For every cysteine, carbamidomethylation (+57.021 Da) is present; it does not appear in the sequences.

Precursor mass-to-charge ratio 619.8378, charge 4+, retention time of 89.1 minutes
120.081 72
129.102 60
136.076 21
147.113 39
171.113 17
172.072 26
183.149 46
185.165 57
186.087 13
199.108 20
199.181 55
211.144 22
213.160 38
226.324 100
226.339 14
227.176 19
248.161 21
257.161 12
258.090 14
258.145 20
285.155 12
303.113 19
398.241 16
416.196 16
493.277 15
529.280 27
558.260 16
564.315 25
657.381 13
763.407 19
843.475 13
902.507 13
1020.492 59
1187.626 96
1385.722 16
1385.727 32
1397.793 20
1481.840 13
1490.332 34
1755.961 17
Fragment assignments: 1187.626 -> y10; 1385.727 -> y12 +PT; 558.260 -> b5; 902.507 -> y16-H2O++
Interpretation: MESPIPILPLPTPDSETEKLIR
Posterior probability: 0.60

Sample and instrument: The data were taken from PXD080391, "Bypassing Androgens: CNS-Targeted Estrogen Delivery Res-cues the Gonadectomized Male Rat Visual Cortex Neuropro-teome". Sample species: Rattus norvegicus. Sample conditions: strain: Brown Norway; material: visual cortex; treatment: orchiectomy. The proteins were cleaved with trypsin. The spectra were recorded on Orbitrap Exploris 480.